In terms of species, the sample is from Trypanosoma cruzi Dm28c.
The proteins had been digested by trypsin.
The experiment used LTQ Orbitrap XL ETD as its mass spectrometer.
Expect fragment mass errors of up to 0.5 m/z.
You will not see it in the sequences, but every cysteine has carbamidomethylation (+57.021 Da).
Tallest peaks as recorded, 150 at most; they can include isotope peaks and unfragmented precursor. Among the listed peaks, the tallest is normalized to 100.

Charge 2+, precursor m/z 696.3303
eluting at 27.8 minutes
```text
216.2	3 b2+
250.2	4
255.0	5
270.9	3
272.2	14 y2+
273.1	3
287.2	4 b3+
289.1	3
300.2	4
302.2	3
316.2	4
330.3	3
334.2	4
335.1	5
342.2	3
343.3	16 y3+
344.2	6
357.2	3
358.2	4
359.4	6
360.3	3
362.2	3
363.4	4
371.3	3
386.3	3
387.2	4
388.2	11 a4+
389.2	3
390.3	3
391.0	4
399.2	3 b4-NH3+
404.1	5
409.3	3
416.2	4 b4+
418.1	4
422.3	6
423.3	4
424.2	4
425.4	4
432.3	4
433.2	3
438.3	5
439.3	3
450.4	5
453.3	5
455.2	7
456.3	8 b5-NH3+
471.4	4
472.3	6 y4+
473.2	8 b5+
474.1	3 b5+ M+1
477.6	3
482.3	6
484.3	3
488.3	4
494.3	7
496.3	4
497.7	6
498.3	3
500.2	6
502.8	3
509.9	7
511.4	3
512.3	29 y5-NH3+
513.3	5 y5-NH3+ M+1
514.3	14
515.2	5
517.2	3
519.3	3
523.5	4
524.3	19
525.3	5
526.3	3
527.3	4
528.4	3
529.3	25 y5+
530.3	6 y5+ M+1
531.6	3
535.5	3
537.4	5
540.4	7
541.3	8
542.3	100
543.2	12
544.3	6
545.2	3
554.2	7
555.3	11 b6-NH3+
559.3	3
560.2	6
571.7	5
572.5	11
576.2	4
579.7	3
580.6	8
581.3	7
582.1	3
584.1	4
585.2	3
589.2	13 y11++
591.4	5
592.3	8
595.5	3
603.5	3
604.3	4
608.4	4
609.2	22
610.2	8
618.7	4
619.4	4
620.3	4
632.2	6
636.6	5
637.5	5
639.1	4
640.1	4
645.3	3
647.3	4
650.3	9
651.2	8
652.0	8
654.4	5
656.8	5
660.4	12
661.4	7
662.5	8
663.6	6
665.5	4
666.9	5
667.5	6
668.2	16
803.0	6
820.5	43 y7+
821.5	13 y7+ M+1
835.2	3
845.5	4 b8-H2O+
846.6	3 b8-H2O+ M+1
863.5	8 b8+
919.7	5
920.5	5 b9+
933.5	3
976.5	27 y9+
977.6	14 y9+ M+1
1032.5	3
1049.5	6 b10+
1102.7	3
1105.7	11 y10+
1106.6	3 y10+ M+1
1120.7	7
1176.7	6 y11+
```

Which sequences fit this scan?
TNAEGVQYGEAPR (99%)

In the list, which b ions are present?
b2, b3, b4, b5, b8, b9 and b10.

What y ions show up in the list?
y2, y3, y4, y5, y7, y9, y10 and y11.

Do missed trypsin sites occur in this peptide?
No missed cleavages.

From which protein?
Centromere/microtubule binding protein cbf5 (TCDM_04252, V5BRH3), residues 402 to 414.